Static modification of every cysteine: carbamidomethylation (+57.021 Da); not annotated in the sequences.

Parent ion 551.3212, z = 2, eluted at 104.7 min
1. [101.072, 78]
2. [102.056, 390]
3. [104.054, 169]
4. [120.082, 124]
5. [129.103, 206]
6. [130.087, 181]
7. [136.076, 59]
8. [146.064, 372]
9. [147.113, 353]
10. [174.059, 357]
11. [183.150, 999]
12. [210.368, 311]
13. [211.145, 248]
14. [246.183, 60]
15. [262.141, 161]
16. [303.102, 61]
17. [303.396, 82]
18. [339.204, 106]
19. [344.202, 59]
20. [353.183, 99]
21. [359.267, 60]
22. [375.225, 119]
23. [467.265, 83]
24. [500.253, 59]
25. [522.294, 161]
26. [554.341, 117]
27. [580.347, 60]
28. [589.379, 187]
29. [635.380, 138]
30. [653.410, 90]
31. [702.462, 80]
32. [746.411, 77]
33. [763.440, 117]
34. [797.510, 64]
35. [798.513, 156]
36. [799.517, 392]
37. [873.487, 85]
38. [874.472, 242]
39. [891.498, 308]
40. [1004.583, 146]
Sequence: PIQQLFLDK
Posterior probability: 99%
Monoisotopic mass: 1100.6230 Da | Explained intensity: 55% | Backbone bonds with an ion: 8 of 8 | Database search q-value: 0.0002 | Protein match: ATP synthase-coupling factor 6, mitochondrial (ATPsynCF6, Q24407) | Protein positions: 34-42 | Taxon: Drosophila melanogaster | Observed mass: 1100.628 Da | Order not shown by the fragments: none
Assignments:
imm(Q) 101.072
imm(F) 120.082
y1-H2O 129.103
y1-NH3 130.087
y1 147.113
a2 183.150
b2 211.145
y2 262.141
b3 339.204
y3 375.225
b4 467.265
y4 522.294
b5 580.347
y5 635.380
y6-NH3 746.411
y6 763.440
y7-H2O 873.487
y7-NH3 874.472
y7 891.498
y8 1004.583

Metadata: Sample organism: Drosophila melanogaster. The digest was prepared with trypsin. For these spectra the fragmentation method was HCD.